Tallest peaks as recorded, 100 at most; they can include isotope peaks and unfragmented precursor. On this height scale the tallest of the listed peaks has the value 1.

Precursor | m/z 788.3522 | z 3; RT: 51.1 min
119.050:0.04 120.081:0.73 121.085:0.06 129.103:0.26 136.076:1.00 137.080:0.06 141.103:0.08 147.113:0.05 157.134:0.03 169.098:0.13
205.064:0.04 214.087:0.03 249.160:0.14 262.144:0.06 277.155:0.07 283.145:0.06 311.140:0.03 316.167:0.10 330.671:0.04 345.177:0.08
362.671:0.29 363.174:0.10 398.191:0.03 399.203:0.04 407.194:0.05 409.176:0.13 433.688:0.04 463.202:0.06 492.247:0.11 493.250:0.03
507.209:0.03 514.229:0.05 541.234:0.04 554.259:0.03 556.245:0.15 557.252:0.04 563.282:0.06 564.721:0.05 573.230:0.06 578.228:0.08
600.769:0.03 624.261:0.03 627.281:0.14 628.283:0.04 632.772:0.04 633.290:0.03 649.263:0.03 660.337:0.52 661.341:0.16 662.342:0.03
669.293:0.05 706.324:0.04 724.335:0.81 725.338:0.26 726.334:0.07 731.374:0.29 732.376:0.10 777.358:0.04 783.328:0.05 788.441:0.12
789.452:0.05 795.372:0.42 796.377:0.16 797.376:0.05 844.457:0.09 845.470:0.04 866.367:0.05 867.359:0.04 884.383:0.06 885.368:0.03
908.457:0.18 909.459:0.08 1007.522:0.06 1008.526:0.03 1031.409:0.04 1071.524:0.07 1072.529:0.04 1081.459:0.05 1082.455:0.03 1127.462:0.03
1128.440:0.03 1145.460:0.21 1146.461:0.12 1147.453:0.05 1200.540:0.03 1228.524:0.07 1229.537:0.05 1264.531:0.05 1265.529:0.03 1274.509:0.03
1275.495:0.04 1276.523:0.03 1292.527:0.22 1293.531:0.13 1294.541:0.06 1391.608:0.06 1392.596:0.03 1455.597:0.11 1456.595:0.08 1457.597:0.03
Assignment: KYDFDNTM(+15.99)GGFYIAPAFM(+15.99)DK (99%)
Calculated mass: 2362.0286 Da
Precursor error: +2.6 ppm
Cleavages seen: 16 of 19
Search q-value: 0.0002
Measured neutral mass: 2362.035 Da
Fragment ions:
mz,ion
147.113,y1 +K
262.144,y2 +D
409.176,y3 +M(+15.99)
556.245,y4 +F
627.281,y5 +A
724.335,y6 +P
362.671,y6 2+
795.372,y7 +A
398.191,y7 2+
908.457,y8 +I
1071.524,y9 +Y
407.194,b3 +KYD
554.259,b4 +F
669.293,b5 +D
783.328,b6 +N
884.383,b7 +T
1031.409,b8 +M(+15.99)
1145.460,b10 +GG
573.230,b10 2+
1292.527,b11 +F
1455.597,b12 +Y
129.103,y1-H2O
345.177,y3-CH4SO
492.247,y4-CH4SO
563.282,y5-CH4SO
660.337,y6-CH4SO
706.324,y6-H2O
330.671,y6-CH4SO 2+
731.374,y7-CH4SO
777.358,y7-H2O
844.457,y8-CH4SO
1007.522,y9-CH4SO
866.367,b7-H2O
867.359,b7-NH3
433.688,b7-H2O 2+
507.209,b8-H2O 2+
1081.459,b10-CH4SO
1127.462,b10-H2O
1128.440,b10-NH3
564.721,b10-NH3 2+
1228.524,b11-CH4SO
1274.509,b11-H2O
1275.495,b11-NH3
1264.531,a11
141.103,int. AP-CO
169.098,int. AP
205.064,int. M(+15.99)G
249.160,int. YI-CO
277.155,int. YI
283.145,int. FY-CO
311.140,int. FY
316.167,int. PAF
463.202,int. PAFM(+15.99)
578.228,int. PAFM(+15.99)D
120.081,F immonium
136.076,Y immonium
121.085,F immonium isotope
137.080,Y immonium isotope
363.174,y6 2+ isotope
493.250,y4-CH4SO isotope
557.252,y4 isotope
628.283,y5 isotope
661.341,y6-CH4SO isotope
662.342,y6-CH4SO 2nd isotope
725.338,y6 isotope
732.376,y7-CH4SO isotope
796.377,y7 isotope
797.376,y7 2nd isotope
909.459,y8 isotope
1008.526,y9-CH4SO isotope
1072.529,y9 isotope
1082.455,b10-CH4SO isotope
1146.461,b10 isotope
1229.537,b11-CH4SO isotope
1265.529,a11 isotope
1293.531,b11 isotope
1294.541,b11 2nd isotope
1456.595,b12 isotope
1457.597,b12 2nd isotope

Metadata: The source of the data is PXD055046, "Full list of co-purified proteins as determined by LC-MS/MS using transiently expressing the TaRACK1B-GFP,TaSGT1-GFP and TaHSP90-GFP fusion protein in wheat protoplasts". The biological material was derived from Triticum aestivum. Proteolytic enzyme: trypsin. The fragments were produced by HCD.